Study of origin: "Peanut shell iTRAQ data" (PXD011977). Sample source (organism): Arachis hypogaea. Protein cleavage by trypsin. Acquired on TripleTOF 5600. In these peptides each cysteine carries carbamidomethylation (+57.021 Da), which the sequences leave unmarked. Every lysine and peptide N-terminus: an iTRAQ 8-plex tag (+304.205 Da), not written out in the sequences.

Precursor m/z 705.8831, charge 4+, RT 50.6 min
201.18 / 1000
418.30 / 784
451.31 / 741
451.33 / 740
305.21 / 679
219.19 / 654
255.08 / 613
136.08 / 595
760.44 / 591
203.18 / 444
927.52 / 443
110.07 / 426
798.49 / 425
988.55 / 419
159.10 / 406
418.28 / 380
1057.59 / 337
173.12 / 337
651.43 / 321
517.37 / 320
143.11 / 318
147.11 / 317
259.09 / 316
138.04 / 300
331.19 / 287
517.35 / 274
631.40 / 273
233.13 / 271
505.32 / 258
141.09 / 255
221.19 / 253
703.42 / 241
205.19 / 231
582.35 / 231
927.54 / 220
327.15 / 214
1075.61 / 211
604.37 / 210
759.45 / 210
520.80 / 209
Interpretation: LGEVSHIIVTSPEMAQEIMK
Confidence: 0.90
Mods: only the fixed ones; Formula: C110[13C]14H210N30[15N]2O37S2; Calculated monoisotopic mass: 2819.5386 Da; Intensity explained: 27%; Cleavages seen: 6 of 19; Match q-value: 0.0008; Measured neutral mass: 2819.503 Da
Annotation:
m/z 451.31: y1
m/z 418.30: b1
m/z 604.37: b3
m/z 703.42: b4
m/z 927.52: b6
m/z 520.80: b7^2
m/z 760.44: b12-H2O^2
m/z 110.07: imm H
m/z 305.21: whole tag